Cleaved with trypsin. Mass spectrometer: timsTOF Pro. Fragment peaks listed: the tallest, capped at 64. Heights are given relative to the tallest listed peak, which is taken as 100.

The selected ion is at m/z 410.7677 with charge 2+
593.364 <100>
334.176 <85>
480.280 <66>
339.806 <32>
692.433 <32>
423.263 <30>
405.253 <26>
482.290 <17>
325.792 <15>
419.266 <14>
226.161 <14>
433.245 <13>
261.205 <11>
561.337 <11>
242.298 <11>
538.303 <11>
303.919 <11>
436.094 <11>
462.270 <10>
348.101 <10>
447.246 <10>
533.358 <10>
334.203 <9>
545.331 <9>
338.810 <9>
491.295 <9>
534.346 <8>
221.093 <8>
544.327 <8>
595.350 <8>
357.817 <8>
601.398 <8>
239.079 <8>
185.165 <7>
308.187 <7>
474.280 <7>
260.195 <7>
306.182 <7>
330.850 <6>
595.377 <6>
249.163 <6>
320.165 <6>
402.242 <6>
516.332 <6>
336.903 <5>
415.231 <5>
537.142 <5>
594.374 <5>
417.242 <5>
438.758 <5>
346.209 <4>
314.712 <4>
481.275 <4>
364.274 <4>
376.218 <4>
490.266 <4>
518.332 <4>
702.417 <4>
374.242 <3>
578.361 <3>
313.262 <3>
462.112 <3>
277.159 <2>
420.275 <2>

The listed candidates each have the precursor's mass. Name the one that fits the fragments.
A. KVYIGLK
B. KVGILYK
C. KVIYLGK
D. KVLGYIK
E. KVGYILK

D: KVLGYIK. A count of matched b and y ions gives 4 for A, 3 for B, 3 for C, 6 for D and 4 for E.

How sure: high
Identified fragments:
260.195 y2
313.262 a3
334.176 int. LGY
423.263 y3
433.245 int. VLGY
462.270 y4-H2O
480.280 y4
561.337 b5
593.364 y5
692.433 y6